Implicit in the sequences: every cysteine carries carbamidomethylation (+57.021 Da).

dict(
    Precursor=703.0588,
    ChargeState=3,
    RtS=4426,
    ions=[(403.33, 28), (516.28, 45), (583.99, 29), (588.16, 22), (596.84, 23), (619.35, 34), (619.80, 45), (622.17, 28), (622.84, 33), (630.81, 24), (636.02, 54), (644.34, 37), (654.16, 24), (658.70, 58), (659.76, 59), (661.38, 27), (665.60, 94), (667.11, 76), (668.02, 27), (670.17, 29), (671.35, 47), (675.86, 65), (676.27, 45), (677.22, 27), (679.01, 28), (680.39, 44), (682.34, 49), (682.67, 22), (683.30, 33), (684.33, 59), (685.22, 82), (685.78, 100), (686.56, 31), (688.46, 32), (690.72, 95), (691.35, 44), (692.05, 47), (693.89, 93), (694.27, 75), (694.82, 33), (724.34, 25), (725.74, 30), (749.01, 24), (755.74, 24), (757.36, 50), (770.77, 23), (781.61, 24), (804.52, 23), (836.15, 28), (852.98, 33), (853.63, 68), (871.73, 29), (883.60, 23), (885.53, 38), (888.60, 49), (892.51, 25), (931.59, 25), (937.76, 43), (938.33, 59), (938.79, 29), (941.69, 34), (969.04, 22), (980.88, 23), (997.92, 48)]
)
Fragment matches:
403.33	y3
516.28	y4
644.34	y5
757.36	y6
693.89	y12++
619.35	b11++
675.86	b12++
852.98	b15++
980.88	b17++
ID: YQSTLQFAANLLLQIQQK
Posterior probability: 90%
Modified residues: none
Chemical formula: C96H155N25O28
Error: +3.4 ppm
Intensity explained: 15%
Bonds covered: 7 of 17
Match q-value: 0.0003
Measured neutral mass: 2106.155 Da
Residues the ladder does not order: Y1-Q6, F7-L11

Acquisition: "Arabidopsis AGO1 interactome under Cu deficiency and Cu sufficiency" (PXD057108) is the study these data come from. Sample source (organism): Arabidopsis thaliana. Seedlings grown 12 days on Cu-sufficient or Cu-deficient plates; TST-AGO1 complexes purified on Strep-Tactin XT; short SDS-PAGE, in-gel trypsin digestion, C18 desalting; nanoLC C18 60 min gradient, Orbitrap Fusion positive DDA Top50 with CID ion-trap MS/MS. Recorded for this sample: strain: Col-0; material: seedlings; time: 12 days growth; extract: Strep-Tactin affinity purification of TST-AGO1 complexes. Enzyme used for proteolysis: trypsin. How were the spectra acquired? On Orbitrap Fusion, using CID. MS2 resolution: low (0.5 m/z tolerance).